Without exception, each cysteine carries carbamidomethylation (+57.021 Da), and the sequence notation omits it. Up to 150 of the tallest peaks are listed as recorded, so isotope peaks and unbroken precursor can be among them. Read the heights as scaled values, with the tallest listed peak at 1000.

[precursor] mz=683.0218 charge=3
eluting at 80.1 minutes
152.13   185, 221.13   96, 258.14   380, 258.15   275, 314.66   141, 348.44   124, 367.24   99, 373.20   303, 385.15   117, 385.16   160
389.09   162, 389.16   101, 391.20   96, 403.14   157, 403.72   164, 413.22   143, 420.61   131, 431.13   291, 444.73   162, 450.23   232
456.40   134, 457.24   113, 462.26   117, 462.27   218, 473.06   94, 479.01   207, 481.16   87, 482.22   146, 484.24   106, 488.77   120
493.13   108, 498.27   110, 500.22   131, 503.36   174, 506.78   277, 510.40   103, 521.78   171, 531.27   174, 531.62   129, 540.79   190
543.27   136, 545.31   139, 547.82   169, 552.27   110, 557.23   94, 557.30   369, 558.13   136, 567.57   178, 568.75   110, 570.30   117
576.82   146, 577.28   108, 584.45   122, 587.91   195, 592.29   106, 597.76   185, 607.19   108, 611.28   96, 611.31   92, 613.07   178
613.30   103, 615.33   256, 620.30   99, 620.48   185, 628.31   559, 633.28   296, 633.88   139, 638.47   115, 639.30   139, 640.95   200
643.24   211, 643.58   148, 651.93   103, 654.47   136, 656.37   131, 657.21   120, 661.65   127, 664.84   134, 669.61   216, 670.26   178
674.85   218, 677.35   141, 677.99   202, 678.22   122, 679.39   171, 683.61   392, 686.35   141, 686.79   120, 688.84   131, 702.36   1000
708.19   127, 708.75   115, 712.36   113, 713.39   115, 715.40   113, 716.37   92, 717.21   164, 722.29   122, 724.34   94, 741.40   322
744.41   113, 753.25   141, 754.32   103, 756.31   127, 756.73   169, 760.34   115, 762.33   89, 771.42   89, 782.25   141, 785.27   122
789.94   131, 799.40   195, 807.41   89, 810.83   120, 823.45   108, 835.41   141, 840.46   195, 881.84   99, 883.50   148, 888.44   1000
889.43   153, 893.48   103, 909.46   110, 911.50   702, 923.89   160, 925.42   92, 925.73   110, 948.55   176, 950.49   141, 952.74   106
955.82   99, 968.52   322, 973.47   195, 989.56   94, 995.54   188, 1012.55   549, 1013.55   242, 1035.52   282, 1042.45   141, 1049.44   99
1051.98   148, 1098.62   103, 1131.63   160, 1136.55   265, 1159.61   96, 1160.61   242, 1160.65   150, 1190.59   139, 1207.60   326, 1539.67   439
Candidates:
1. KPTGPM(ox)LVATFWSELPEK | high
Modifications: oxidation on M6; Elemental formula: C95H147N21O27S; Precursor mass error: -2.9 ppm; Bonds covered: 9 of 17; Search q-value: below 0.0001; Neutral mass: 2046.044 Da; Order not fixed by the main ion series: K1-M6, E14-L15, P16-K18
Interpreted peaks: 373.20 = y3, 615.33 = y5, 702.36 = y6, 888.44 = y7, 444.73 = y7(2+), 1035.52 = y8, 1136.55 = y9, 1207.60 = y10, 628.31 = b6, 314.66 = b6(2+), 741.40 = b7, 840.46 = b8, 911.50 = b9, 1012.55 = b10, 506.78 = b10(2+), 1159.61 = b11, 258.15 = y2-18, 1190.59 = y10-17, 611.28 = b6-17, 823.45 = b8-17, 893.48 = b9-18, 948.55 = b10-64, 995.54 = b10-17, 498.27 = b10-17(2+), 664.84 = b12-17(2+), 713.39 = a7, 883.50 = a9, 677.35 = precursor-17(3+), 613.30 = internal PTGPM(ox)L, 1013.55 = b10 M+1

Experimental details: Enzymatic digestion was performed using trypsin. The mass spectrometer was timsTOF Pro.